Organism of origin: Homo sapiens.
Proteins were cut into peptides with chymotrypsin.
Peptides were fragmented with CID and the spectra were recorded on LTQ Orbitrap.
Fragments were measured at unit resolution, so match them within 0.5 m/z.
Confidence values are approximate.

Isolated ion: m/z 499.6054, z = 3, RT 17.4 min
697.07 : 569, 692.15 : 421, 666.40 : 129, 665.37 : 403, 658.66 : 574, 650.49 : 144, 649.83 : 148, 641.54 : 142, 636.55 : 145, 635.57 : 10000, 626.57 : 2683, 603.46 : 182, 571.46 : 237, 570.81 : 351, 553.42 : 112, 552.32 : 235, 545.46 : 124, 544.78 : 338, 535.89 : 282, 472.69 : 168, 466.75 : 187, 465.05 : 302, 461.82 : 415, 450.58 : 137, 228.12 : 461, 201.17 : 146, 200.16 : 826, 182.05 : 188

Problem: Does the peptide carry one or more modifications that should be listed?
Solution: Yes, it has oxidation on M7.

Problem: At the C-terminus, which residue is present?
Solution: That is tyrosine (Y).

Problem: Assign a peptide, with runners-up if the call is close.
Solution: NIEKISM[Oxidation]LEKIY (confidence 99%)

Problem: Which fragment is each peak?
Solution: 552.32 = y4, 665.37 = y5 +L, 570.81 = y9++, 635.57 = y10++ +E, 692.15 = y11++ +I, 461.82 = y11+++, 228.12 = b2 +NI, 658.66 = b11++, 626.57 = y10-H2O++, 200.16 = a2, 553.42 = y4 isotope, 666.40 = y5 isotope

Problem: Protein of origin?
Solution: Prothrombin (F2, P00734), residues 437 to 448.

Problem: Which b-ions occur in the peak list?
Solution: b2 and b11.

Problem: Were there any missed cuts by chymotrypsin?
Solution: The number of missed sites is 1: after L8.

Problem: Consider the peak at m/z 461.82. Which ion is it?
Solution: m/z: 461.82 | Ion: y11+++ | Description: the last 11 residues (IEKISMLEKIY), charge 3+